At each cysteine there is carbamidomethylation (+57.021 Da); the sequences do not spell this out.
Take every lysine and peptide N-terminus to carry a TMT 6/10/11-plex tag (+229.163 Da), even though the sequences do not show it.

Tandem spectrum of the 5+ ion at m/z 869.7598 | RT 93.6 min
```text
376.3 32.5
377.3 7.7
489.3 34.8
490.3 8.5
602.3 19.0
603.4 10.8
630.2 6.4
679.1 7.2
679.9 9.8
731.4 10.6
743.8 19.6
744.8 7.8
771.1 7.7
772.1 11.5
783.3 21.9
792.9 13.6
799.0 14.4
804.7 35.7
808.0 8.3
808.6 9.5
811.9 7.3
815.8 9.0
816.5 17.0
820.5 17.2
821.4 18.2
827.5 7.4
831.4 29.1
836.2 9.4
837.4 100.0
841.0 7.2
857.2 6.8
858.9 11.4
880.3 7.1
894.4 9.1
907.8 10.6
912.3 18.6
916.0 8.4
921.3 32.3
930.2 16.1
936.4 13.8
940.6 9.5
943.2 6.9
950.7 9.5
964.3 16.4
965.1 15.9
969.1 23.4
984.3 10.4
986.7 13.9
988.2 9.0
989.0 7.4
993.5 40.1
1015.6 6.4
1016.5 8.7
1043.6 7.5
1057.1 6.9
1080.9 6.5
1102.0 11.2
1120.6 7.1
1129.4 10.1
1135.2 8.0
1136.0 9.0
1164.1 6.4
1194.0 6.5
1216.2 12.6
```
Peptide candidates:
  M(ox)ES(ph)EGGADDS(ph)AEEGDLLDDDDNEDRGDDQLELIK: good
Modifications: oxidation on M1, phosphorylation on S3 and phosphorylation on S10
Elemental formula: C162[13C]8H270N42[15N]2O82P2S
Mass error: -2.0 ppm
Explained intensity: 20%
Backbone bonds with an ion: 8 of 33
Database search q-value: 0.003
Protein: Heterogeneous nuclear ribonucleoproteins C1/C2 (HNRNPC, P07910)
Protein's organism: Homo sapiens
Peak identities:
y2 489.3
y1 376.3
y22+++ 921.3
y3 602.3
y23+++ 964.3
y4 731.4
y2 M+1 490.3
y1 M+1 377.3
y25+++ 1043.6
y5-NH3 827.5
y9++ 630.2

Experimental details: Sample origin: Homo sapiens. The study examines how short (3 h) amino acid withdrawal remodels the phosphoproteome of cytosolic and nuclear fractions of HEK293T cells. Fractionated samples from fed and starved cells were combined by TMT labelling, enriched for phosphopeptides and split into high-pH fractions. Digestion: trypsin. Acquisition: CID on Orbitrap Fusion Lumos. Expect fragment mass errors of up to 0.5 m/z.